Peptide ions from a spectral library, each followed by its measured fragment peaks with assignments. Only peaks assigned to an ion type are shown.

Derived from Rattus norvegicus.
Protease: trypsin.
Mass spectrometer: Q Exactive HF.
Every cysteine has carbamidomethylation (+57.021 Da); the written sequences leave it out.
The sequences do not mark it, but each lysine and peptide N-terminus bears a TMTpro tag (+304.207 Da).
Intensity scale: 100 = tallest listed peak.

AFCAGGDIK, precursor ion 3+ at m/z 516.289
120.081 19 imm(F)
230.077 4 internal GGD
301.115 3 internal AGGD
305.214 17 tag ion
348.256 3 a1
376.252 27 b1
451.320 100 y1
495.325 3 a2
523.320 31 b2
564.404 21 y2
655.354 7 a3
679.430 5 y3
683.350 28 b3
726.393 3 a4
736.453 15 y4
754.388 9 b4
793.473 7 y5
811.412 5 b5
983.457 18 b7
ID confidence: 99%

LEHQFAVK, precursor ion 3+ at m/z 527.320
110.071 100 imm(H)
120.081 5 imm(F)
305.214 10 tag ion
418.298 6 b1
451.320 26 y1
547.341 25 b2
550.388 13 y2
621.425 13 y3
656.406 5 a3
684.400 30 b3
768.494 12 y4
784.464 5 a4
812.458 23 b4
931.533 3 a5
959.526 5 b5
1030.564 3 b6
ID confidence: 99%